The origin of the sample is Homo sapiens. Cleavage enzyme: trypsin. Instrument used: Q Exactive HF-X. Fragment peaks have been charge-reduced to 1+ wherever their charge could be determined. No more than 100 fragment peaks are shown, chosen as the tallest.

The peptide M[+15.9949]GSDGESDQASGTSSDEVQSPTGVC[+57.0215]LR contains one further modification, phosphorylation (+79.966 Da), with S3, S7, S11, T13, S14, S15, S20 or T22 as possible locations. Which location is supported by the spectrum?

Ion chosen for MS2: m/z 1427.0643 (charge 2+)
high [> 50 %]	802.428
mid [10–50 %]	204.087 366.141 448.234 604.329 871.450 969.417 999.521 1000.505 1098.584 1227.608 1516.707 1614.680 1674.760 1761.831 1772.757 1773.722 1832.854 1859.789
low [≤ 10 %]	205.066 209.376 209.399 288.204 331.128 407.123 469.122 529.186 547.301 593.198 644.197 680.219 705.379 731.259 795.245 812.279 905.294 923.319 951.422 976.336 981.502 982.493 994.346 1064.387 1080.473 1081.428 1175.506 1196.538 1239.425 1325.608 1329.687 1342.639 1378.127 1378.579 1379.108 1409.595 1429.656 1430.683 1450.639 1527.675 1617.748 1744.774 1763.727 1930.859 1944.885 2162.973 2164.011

The modification is located at S20, i.e. M[+15.9949]GSDGESDQASGTSSDEVQS[+79.9663]PTGVC[+57.0215]LR. Looking at y6 at 705.379 and y7 at 802.428, the match is with S20, not with T22. With the modification on S20 there is a fit to y8 at 969.417, y10 at 1196.538 and y11 at 1325.608; with it on S15 there is not. y8 at 969.417, y10 at 1196.538 and y11 at 1325.608 can be explained by S20 but not by S14.

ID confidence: 0.99
Assignments:
- y7, 802.428
- y3, 448.234
- y5, 604.329
- y14-H3PO4, 1516.707
- y9-H3PO4, 999.521
- y18-H3PO4, 1832.854
- y8-H3PO4, 871.450
- y17, 1859.789
- y17-H3PO4, 1761.831
- y8, 969.417
- y16-H3PO4, 1674.760
- y10-H3PO4, 1098.584
- y16, 1772.757
- y14, 1614.680
- y11-H3PO4, 1227.608
- b10, 994.346
- y9-NH3, 1080.473
- b8, 795.245
- b9, 923.319
- y2, 288.204
- y13-H3PO4, 1429.656
- y10, 1196.538
- b7, 680.219
- y4, 547.301
- b10-H2O, 976.336
- y21-H3PO4, 2162.973
- b4, 407.123
- y18, 1930.859
- y15-H3PO4, 1617.748
- y12-H3PO4, 1342.639
- y6, 705.379
- y11, 1325.608
- b9-H2O, 905.294
- y13, 1527.675
- y8-H2O, 951.422
- b2, 205.066
- b13, 1239.425
- b6, 593.198
- internal SDQ, 331.128